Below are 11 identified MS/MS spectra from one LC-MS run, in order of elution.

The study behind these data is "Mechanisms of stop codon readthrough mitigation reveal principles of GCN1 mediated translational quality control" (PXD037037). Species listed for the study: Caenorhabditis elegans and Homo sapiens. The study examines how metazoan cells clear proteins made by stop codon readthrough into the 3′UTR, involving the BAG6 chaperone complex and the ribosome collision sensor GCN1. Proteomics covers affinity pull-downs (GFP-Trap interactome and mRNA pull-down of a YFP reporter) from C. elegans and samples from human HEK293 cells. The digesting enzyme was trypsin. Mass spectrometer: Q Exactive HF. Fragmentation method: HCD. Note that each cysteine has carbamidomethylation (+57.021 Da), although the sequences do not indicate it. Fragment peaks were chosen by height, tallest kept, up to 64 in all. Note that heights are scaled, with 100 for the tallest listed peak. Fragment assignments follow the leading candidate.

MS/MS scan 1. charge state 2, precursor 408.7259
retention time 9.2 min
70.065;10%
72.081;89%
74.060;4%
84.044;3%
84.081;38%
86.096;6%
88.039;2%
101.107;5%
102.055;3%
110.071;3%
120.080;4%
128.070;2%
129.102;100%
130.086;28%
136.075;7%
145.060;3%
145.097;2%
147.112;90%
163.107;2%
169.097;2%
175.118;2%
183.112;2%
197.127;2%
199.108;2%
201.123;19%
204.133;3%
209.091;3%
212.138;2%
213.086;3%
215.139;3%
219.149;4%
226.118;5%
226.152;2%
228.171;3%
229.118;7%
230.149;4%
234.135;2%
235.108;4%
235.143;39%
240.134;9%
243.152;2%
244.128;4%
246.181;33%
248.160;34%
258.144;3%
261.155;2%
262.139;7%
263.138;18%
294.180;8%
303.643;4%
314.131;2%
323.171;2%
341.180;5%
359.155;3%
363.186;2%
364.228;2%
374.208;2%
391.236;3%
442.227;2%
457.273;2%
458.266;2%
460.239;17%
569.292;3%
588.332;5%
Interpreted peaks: 147.112 = y1, 248.160 = y2, 363.186 = y3, 460.239 = y4, 588.332 = y5, 229.118 = b2, 569.292 = b5, 129.102 = y1-H2O, 130.086 = y1-NH3, 230.149 = y2-H2O, 442.227 = y4-H2O, 201.123 = a2, 213.086 = internal PD, 226.152 = internal KP, 240.134 = internal EK-H2O, 258.144 = internal EK, 314.131 = internal PDT, 341.180 = internal KPD, 70.065 = imm. P, 72.081 = imm. V, 74.060 = imm. T, 84.044 = imm. E-H2O, 84.081 = imm. K-NH3, 88.039 = imm. D, 101.107 = imm. K, 102.055 = imm. E
Top hit: VEKPDTK
Certainty: 0.98
PTMs: none
Error: -2.0 ppm

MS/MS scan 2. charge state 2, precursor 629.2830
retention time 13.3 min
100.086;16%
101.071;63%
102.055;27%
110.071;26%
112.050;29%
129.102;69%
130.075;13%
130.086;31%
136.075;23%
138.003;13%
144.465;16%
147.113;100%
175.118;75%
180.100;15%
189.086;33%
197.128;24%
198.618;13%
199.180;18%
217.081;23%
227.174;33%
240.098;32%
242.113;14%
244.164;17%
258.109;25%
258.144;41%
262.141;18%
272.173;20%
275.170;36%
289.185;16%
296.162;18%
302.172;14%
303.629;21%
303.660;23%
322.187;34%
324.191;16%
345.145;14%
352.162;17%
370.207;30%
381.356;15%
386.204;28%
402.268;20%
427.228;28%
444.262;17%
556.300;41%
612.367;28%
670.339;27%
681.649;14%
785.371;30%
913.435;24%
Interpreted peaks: 175.118 = y1, 322.187 = y2, 556.300 = y4, 670.339 = y5, 785.371 = y6, 913.435 = y7, 217.081 = b2, 345.145 = b3, 189.086 = a2, 101.071 = imm. Q, 102.055 = imm. E, 110.071 = imm. H
Top hit: SEQQDNPHFR
Certainty: 0.99
PTMs: none
Error: -1.6 ppm

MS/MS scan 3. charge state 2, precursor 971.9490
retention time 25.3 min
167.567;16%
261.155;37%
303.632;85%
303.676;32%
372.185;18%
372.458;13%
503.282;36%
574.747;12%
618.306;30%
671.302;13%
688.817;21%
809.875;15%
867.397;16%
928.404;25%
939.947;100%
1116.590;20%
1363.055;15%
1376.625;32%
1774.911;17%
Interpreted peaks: 261.155 = y2, 503.282 = y4, 618.306 = y5, 671.302 = b6, 928.404 = b8, 372.185 = y3-H2O, 939.947 = p-CH4SO^2+
Top hit: VANDRDQEM[Oxidation]HIDLENK
Certainty: 0.90
PTMs: oxidation on M9
Error: -0.8 ppm

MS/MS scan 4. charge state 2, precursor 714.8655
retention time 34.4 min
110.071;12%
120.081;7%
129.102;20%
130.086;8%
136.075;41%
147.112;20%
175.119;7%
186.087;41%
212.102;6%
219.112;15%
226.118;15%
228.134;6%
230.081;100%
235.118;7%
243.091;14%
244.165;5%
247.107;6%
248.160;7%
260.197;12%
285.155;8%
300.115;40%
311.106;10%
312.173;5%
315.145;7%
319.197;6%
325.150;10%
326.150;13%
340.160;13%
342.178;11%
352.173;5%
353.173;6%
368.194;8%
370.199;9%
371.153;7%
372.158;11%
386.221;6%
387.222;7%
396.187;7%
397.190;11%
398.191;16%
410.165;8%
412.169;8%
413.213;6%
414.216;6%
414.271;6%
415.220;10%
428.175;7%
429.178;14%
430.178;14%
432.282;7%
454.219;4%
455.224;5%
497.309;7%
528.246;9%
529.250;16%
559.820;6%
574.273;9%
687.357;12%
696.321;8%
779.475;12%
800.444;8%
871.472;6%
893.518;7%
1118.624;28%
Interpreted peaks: 147.112 = y1, 248.160 = y2, 319.197 = y3, 432.282 = y4, 779.475 = y7, 893.518 = y8, 1118.624 = y10, 559.820 = y10^2+, 311.106 = b2, 129.102 = y1-H2O, 130.086 = y1-NH3, 414.271 = y4-H2O, 247.107 = b2-CH4SO, 340.160 = internal PQN, 574.273 = internal PQNPH, 687.357 = internal PQNPHI, 110.071 = imm. H, 136.075 = imm. Y
Top hit: YM[Oxidation]PQNPHIIATK
Certainty: 0.99
PTMs: oxidation on M2
Error: -4.7 ppm

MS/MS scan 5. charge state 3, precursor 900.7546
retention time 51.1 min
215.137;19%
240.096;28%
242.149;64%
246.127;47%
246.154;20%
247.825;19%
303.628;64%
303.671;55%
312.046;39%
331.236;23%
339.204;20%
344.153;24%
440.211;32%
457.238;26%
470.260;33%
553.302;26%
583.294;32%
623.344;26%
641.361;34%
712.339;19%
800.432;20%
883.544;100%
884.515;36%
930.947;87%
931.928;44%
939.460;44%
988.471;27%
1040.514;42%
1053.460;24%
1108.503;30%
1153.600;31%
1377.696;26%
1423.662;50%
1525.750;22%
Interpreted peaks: 246.154 = y2, 583.294 = y5, 712.339 = y6, 939.460 = y9, 1040.514 = y10, 1153.600 = y11, 1377.696 = y13, 930.947 = y17^2+, 988.471 = y18^2+, 1108.503 = y20-NH3^2+, 339.204 = internal PLQ
Top hit: EPLQQEDPQEESHLTGAVEHEAAR
Certainty: 0.90
PTMs: none
Error: -0.1 ppm

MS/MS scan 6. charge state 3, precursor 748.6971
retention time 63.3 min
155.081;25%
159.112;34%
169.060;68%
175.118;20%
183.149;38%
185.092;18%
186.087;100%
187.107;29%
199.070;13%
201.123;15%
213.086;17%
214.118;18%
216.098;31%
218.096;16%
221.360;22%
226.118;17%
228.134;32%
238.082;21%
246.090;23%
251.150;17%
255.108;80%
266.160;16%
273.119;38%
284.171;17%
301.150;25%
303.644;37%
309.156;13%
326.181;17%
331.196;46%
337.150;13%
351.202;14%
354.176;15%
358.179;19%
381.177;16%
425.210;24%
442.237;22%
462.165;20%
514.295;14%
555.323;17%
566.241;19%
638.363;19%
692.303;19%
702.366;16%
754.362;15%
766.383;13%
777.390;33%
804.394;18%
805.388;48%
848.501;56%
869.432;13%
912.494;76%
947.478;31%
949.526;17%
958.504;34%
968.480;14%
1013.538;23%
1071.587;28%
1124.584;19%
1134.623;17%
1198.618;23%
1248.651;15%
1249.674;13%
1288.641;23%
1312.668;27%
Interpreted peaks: 284.171 = y2, 442.237 = y4, 555.323 = y5, 702.366 = y6, 912.494 = y8, 1013.538 = y9, 1198.618 = y11, 1312.668 = y12, 186.087 = b2, 273.119 = b3, 266.160 = y2-H2O, 425.210 = y4-NH3, 638.363 = y6-CH4SO, 848.501 = y8-CH4SO, 1124.584 = y10-NH3, 1134.623 = y11-CH4SO, 169.060 = b2-NH3, 255.108 = b3-H2O, 354.176 = b4-H2O, 301.150 = internal SVN, 358.179 = internal PLM[Oxidation], 462.165 = internal NMTD
Top hit: GQSVNMTDVNGQTPLM[Oxidation]LSAHK
Certainty: 0.99
PTMs: oxidation on M16
Error: +0.9 ppm

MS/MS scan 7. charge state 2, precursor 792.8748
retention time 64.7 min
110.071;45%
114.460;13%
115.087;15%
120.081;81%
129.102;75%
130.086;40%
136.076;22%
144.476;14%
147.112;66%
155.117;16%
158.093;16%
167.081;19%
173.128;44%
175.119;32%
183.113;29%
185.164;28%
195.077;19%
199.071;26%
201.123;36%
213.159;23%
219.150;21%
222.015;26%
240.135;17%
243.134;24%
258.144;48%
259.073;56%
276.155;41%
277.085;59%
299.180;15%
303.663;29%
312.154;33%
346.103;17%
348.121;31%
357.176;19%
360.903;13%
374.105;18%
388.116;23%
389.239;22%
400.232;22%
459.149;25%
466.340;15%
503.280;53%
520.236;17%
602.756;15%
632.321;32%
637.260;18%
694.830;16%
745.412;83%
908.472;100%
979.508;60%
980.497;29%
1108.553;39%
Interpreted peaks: 147.112 = y1, 276.155 = y2, 389.239 = y3, 503.280 = y4, 632.321 = y5, 745.412 = y6, 908.472 = y7, 979.508 = y8, 1108.553 = y9, 201.123 = b2, 129.102 = y1-H2O, 130.086 = y1-NH3, 258.144 = y2-H2O, 183.113 = b2-H2O, 312.154 = b3-H2O, 173.128 = a2, 243.134 = internal LE, 259.073 = internal EM[Oxidation]-H2O, 277.085 = internal EM[Oxidation], 348.121 = internal M[Oxidation]EA, 357.176 = internal LEN, 520.236 = internal YLEN, 136.076 = imm. Y
Top hit: LSEM[Oxidation]EAYLENIEK
Certainty: 0.99
PTMs: oxidation on M4
Error: -2.4 ppm

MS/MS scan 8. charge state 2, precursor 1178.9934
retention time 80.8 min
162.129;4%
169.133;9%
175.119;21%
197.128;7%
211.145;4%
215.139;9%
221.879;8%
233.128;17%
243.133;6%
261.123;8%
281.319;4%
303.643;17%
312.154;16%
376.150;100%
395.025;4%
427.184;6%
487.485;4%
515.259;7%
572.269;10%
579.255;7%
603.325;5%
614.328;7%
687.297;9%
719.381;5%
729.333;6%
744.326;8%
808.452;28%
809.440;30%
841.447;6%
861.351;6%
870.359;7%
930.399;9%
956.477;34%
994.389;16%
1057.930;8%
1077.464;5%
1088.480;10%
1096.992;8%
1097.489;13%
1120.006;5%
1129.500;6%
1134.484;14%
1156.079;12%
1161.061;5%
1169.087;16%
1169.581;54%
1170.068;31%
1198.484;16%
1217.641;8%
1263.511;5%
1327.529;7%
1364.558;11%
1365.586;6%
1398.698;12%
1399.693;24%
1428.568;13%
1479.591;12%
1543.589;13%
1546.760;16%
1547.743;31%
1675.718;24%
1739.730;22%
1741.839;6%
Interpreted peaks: 175.119 = y1, 579.255 = y4, 994.389 = y9, 1198.484 = y11, 1327.529 = y12, 1428.568 = y13, 1543.589 = y14, 1739.730 = y16, 870.359 = y16^2+, 1057.930 = y19^2+, 243.133 = b2, 515.259 = y4-CH4SO, 744.326 = y7-CH4SO, 1077.464 = y10-CH4SO, 1134.484 = y11-CH4SO, 1479.591 = y14-CH4SO, 1675.718 = y16-CH4SO, 861.351 = y16-H2O^2+, 215.139 = a2
Top hit: ELPYDPVDTEGFGEGGDM[Oxidation]QER
Certainty: 0.90
PTMs: oxidation on M18
Error: -3.3 ppm

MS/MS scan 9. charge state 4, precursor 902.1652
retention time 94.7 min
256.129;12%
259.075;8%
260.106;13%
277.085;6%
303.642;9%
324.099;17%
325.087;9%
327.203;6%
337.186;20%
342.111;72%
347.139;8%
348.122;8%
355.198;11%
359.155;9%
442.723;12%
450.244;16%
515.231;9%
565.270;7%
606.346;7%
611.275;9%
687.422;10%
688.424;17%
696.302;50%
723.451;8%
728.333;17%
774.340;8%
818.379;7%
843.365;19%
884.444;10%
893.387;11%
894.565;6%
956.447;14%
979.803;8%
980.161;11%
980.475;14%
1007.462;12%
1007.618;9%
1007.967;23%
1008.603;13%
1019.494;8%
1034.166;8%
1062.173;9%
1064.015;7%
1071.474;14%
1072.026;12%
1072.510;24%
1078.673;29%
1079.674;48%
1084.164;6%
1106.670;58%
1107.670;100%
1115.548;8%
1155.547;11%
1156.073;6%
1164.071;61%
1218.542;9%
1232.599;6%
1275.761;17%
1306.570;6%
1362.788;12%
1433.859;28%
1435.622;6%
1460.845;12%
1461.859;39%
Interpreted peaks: 450.244 = y3, 565.270 = y4, 728.333 = y5, 843.365 = y6, 956.447 = y7, 1071.474 = y8, 1218.542 = y9, 1435.622 = b13, 1007.462 = b19^2+, 1064.015 = b20^2+, 818.379 = b8-CH4SO, 893.387 = b17-H2O^2+, 1007.967 = b19^2+ isotope
Top hit: RSAAEM[Oxidation]YGSVTEHPSPSPLLSSSFDLDYDFQR
Certainty: 0.90
PTMs: oxidation on M6
Error: -2.8 ppm

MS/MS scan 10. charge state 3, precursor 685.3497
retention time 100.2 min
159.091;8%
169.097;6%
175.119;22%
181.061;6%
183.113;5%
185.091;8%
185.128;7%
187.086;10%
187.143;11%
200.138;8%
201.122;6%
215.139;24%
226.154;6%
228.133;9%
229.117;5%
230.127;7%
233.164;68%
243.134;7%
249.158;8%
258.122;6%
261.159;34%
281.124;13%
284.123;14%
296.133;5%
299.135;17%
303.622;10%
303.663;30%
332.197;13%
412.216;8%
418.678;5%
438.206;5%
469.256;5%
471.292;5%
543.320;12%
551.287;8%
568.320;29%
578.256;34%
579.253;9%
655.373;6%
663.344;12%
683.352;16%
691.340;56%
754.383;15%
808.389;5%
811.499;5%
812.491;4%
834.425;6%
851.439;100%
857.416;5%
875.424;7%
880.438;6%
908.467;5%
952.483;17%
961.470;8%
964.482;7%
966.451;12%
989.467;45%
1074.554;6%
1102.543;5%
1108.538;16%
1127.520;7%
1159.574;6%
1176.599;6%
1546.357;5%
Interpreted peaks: 175.119 = y1, 469.256 = y3, 568.320 = y4, 683.352 = y5, 754.383 = y6, 851.439 = y7, 952.483 = y8, 578.256 = b4, 691.340 = b5, 875.424 = b7, 989.467 = b8, 1102.543 = b9, 857.416 = b7-H2O, 663.344 = a5, 961.470 = a8, 1074.554 = a9, 169.097 = internal PA, 185.091 = internal PS, 187.143 = internal LT-CO, 200.138 = internal NL-CO, 215.139 = internal LT, 228.133 = internal NL, 243.134 = internal EI, 281.124 = internal PSN-H2O, 284.123 = internal PAD, 299.135 = internal PSN, 412.216 = internal IPSN
Top hit: REYEIPSNLTPADVFFR
Certainty: 0.99
PTMs: none
Error: +0.2 ppm

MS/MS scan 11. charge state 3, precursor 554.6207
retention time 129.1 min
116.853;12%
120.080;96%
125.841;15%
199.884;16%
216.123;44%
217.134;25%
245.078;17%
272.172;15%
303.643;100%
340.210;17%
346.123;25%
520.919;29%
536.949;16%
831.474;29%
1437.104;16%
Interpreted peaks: 272.172 = y2, 831.474 = y7, 245.078 = b2, 346.123 = b3, 120.080 = imm. F
Top hit: DETLQPFFEGLLPR
Certainty: 0.90
PTMs: none
Error: -3.5 ppm